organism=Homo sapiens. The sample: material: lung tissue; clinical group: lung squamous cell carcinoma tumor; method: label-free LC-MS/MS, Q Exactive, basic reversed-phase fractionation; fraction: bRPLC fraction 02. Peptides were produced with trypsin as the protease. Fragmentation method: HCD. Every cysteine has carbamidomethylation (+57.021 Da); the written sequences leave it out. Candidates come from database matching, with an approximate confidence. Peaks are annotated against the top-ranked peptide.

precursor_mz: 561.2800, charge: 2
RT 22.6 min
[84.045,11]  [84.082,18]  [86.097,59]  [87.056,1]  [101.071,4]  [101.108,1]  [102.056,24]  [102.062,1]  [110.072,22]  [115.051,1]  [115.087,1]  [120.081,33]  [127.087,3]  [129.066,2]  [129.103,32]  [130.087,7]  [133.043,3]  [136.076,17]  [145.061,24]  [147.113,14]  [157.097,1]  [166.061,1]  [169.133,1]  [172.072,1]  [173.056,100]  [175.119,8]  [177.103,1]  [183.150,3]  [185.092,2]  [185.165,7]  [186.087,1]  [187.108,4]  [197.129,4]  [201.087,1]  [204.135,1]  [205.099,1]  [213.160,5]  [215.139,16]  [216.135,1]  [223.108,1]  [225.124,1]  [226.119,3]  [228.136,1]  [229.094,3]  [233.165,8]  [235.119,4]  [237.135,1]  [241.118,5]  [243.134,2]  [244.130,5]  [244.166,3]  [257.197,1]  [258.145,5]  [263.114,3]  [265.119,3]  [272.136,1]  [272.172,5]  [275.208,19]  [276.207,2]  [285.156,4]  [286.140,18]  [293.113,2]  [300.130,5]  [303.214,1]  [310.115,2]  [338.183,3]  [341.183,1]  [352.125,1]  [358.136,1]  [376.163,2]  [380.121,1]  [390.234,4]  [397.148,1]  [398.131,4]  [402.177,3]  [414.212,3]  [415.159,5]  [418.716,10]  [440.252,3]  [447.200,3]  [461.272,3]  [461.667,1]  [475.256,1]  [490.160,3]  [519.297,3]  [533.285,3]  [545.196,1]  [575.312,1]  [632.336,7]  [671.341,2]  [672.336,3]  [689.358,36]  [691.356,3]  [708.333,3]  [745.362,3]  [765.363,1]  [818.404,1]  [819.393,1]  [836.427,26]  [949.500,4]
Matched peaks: 147.113 y1 +K, 275.208 y2 +K, 390.234 y3 +D, 461.272 y4 +A, 575.312 y5 +N, 632.336 y6 +G, 689.358 y7 +G, 836.427 y8 +F, 418.716 y8++, 475.256 y9++ +I, 173.056 b1 +(carb)-E, 286.140 b2 +I, 129.103 y1-H2O, 130.087 y1-NH3, 257.197 y2-H2O, 671.341 y7-H2O, 672.336 y7-NH3, 819.393 y8-NH3, 145.061 a1, 258.145 a2, 115.051 internal GG, 172.072 internal GN, 177.103 internal FG-CO, 186.087 internal NA, 205.099 internal FG, 216.135 internal DK-CO, 229.094 internal GGN, 244.130 internal DK, 300.130 internal GGNA, 358.136 internal GNAD, 376.163 internal FGGN, 84.045 Imm-E-H2O, 84.082 Imm-K-NH3, 86.097 Imm-L/I, 87.056 Imm-N, 101.108 Imm-K, 102.056 Imm-E, 120.081 Imm-F
Assignment: (carb)-EIFGGNADKK, probability 90%
Formula: C48H76N14O17 | Intensity explained: 69% | Organism: Homo sapiens | Precursor neutral mass: 1120.545 Da